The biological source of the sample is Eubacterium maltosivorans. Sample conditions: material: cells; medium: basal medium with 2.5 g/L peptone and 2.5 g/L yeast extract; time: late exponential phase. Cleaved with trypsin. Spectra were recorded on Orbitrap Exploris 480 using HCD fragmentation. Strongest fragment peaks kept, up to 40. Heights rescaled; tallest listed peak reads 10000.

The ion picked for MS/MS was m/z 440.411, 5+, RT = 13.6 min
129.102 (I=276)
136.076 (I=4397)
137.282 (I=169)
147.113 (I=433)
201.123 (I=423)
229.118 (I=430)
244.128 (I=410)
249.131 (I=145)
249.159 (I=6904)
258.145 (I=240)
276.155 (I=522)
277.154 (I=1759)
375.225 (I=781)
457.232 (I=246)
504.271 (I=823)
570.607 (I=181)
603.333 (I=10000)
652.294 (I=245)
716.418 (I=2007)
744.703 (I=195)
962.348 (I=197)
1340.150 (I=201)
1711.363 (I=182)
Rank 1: KTNVTCISCPLGCQM(ox)VVEEK (prob. 60%)
Precursor neutral mass: 2197.019 Da
Peak labels:
| m/z | ion |
|---|---|
| 147.113 | y1 |
| 276.155 | y2 |
| 504.271 | y4 |
| 603.333 | y5 |
| 129.102 | y1-H2O |
| 258.145 | y2-H2O |
| 244.128 | y4-NH3²⁺ |
| 652.294 | b13-NH3²⁺ |
| 201.123 | int. VT |
| 229.118 | int. VE |
| 457.232 | int. VVEE |